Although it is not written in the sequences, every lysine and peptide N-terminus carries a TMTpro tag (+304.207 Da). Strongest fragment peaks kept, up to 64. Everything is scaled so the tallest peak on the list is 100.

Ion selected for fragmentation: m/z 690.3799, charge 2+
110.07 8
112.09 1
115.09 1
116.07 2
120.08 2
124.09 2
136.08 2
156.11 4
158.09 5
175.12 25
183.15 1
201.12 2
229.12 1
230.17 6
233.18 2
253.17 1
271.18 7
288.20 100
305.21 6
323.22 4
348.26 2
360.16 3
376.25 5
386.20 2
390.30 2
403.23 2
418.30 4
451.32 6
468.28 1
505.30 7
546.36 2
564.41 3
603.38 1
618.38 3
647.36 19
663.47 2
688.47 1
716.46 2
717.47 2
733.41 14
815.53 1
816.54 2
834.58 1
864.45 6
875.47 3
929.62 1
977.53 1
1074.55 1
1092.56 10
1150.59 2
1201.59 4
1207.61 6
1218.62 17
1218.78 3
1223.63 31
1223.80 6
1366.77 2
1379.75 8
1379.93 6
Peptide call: AEIDMLDIR (prob. 0.99)
PTMs: only the fixed ones
Elemental formula: C53[13C]7H103N13[15N]2O19S
Monoisotopic mass: 1378.7451 Da
Precursor mass error: +0.1 ppm
Intensity explained: 62%
Cleavages seen: 8 of 8
Protein: Annexin A4 (ANXA4, P09525)
Residues: 276-284
Species: Homo sapiens
Observed mass: 1378.745 Da
Annotation: 112.09 -> imm. R-NH3, 158.09 -> y1-NH3+, 175.12 -> y1+, 201.12 -> int. ID-CO, 229.12 -> int. ID, 271.18 -> y2-NH3+, 288.20 -> y2+, 305.21 -> tag ion, 348.26 -> a1+, 360.16 -> int. IDM, 376.25 -> b1+, 386.20 -> y3-NH3+, 403.23 -> y3+, 505.30 -> b2+, 618.38 -> b3+, 647.36 -> y5+, 733.41 -> b4+, 864.45 -> b5+, 875.47 -> y7+, 977.53 -> b6+, 1074.55 -> b7-H2O+, 1092.56 -> b7+, 1379.75 -> precursor+

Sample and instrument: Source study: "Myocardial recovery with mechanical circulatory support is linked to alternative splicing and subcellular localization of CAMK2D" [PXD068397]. Species: Homo sapiens. The enzyme used for digestion was trypsin. Run on Q Exactive HF-X. The software merged each recognised isotope cluster into one peak at charge 1.